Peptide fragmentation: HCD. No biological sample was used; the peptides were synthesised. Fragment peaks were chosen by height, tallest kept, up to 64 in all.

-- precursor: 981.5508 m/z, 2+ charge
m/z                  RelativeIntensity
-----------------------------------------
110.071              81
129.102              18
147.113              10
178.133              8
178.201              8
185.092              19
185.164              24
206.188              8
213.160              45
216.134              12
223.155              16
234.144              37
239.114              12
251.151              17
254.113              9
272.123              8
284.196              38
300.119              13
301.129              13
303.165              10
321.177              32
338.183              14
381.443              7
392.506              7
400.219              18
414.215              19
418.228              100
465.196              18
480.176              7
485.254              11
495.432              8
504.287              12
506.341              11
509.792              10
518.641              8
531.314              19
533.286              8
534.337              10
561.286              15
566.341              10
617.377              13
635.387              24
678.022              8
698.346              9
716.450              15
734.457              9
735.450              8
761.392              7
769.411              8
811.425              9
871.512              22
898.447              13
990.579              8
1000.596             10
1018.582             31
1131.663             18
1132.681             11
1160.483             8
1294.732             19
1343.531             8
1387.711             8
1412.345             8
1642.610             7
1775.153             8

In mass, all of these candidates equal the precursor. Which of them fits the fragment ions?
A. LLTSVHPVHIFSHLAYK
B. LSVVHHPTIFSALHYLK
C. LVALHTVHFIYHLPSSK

Answer: C, LVALHTVHFIYHLPSSK.

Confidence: 99%
Marked peaks:
418.23: y4+
110.07: Imm-H
213.16: b2+
284.20: b3+
234.14: y2+
321.18: y3+
1018.58: b9+
635.39: b6+
185.16: a2+
871.51: b8+
531.31: y5+
414.22: internal IYH
185.09: internal PS
1294.73: b11+
400.22: y4-H2O+
1131.66: b10+
129.10: y1-H2O+
251.15: internal LH
223.16: internal LH-CO
716.45: b7-H2O+
561.29: internal HFIY
338.18: internal HTV
617.38: b6-H2O+
301.13: internal YH
216.13: y2-H2O+
239.11: internal HT
485.25: internal TVHF
506.34: a5+
147.11: y1+
566.34: b10++
303.17: y3-H2O+
509.79: b9++
534.34: b5+
254.11: internal PSS-H2O
734.46: b7+
272.12: internal PSS